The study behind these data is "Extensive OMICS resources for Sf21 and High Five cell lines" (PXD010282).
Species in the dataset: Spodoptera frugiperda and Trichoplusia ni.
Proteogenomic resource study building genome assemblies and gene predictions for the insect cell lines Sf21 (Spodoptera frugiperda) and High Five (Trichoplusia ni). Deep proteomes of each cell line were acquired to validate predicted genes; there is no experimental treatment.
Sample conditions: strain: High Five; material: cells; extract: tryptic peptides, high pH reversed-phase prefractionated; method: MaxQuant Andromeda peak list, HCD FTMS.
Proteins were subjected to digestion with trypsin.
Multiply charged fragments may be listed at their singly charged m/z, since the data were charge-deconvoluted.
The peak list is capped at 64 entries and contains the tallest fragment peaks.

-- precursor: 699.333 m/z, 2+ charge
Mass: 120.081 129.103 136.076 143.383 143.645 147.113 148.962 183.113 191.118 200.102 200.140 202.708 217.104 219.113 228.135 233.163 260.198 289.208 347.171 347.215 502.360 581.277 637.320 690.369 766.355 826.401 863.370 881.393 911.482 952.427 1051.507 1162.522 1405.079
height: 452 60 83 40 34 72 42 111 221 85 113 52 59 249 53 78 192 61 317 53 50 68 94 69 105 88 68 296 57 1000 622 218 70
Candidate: FAQVADEFN[Deamidated]DLK, good, 95%
Mods: deamidation on N9 | Molecular formula: C63H92N14O22 | Calculated mass: 1396.6511 Da | Organism: Trichoplusia ni | Stretches of unproven order: F1-A2, F8-D10
Fragment ions: 120.08 = imm(F), 129.10 = y1-H2O, 147.11 = y1, 191.12 = a2, 200.10 = int(AQ), 200.14 = int(QV-CO), 219.11 = b2, 228.14 = int(QV), 260.20 = y2, 347.17 = b3, 581.28 = y10-H2O(2+), 637.32 = y5, 766.36 = y6, 863.37 = y7-H2O, 881.39 = y7, 952.43 = y8, 1051.51 = y9, 1162.52 = y10-NH3